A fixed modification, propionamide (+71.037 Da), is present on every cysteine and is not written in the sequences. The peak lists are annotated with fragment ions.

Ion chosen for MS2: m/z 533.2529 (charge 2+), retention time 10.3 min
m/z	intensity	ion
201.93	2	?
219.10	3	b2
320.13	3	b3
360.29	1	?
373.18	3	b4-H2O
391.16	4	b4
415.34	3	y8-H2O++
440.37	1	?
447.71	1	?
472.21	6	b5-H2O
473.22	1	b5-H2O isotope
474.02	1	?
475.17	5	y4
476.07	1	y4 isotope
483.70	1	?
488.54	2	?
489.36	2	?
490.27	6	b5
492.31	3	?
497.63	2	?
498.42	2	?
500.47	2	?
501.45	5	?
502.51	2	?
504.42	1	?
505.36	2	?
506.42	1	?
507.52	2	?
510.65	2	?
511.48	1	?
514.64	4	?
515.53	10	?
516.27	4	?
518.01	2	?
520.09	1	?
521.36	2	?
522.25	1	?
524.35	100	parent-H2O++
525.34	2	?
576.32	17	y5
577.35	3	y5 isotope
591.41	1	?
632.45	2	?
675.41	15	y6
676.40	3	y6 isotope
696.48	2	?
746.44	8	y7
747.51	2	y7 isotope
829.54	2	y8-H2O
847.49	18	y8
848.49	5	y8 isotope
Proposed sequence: AM(+15.99)TAVTDNAR [99%]
Modifications: oxidation on M2 | Calculated monoisotopic mass: 1064.4921 Da | Precursor mass error: -0.8 ppm | Intensity explained: 76% | Bonds covered: 5 of 9 | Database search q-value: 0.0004 | Neutral mass: 1064.491 Da

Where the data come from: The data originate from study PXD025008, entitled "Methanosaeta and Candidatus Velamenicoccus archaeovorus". Metaproteomics of a methanogenic limonene-degrading enrichment culture containing Methanosaeta and the Omnitrophica (OP3) epibiont Candidatus Velamenicoccus archaeovorus, to study its predatory metabolism. Two replicate cultures were split by differential centrifugation into three cell fractions (10kS cells, 100S aggregates, 100S cells), each separated by SDS-PAGE into 10 gel slices. Recorded for this sample: run type: fraction series; organism: Methanosaeta and Candidatus Velamenicoccus archaeovorus (enrichment culture); material: cells; medium: methanogenic medium with limonene as carbon source; fraction: gel slice 10. Protease for the digest: trypsin. The measurements used LTQ Orbitrap Velos as the mass spectrometer and CID for fragmentation. Fragment tolerance: 0.5 m/z.